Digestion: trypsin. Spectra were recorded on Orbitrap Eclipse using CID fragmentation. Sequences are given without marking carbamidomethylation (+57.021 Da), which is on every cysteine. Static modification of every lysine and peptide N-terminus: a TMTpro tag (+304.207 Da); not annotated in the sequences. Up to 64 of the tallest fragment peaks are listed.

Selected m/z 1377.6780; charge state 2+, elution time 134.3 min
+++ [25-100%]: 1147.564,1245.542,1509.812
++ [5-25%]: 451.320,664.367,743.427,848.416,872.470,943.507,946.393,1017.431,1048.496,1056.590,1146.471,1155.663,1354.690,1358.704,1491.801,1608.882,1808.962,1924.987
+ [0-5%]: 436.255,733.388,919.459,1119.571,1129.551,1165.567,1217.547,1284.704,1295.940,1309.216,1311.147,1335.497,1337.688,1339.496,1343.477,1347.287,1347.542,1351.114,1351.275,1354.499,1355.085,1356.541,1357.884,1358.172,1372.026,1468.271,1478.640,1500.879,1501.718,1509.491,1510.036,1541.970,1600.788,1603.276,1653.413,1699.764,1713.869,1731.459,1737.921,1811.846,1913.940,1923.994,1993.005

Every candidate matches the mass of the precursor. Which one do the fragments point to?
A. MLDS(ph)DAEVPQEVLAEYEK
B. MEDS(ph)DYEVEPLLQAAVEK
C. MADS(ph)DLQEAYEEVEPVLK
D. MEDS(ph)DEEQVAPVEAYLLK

A; MLDS(ph)DAEVPQEVLAEYEK. Looking at matched b and y ions, we get 19 for A, 3 for B, 4 for C and 2 for D.

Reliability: 99%
Interpreted peaks: 436.26 b1, 451.32 y1, 664.37 b3, 733.39 b4-H3PO4, 743.43 y3, 848.42 b5-H3PO4, 872.47 y4, 919.46 b6-H3PO4, 943.51 y5, 946.39 b5, 1017.43 b6, 1048.50 b7-H3PO4, 1056.59 y6, 1146.47 b7, 1147.56 b8-H3PO4, 1155.66 y7, 1217.55 a8, 1245.54 b8, 1284.70 y8, 1491.80 y10-H2O, 1501.72 b11-H3PO4, 1509.81 y10, 1600.79 b12-H3PO4, 1608.88 y11, 1713.87 b13-H3PO4, 1737.92 y12, 1808.96 y13, 1811.85 b13, 1913.94 b15-H3PO4, 1923.99 y14, 1924.99 y14 iso1, 1993.01 y15-H3PO4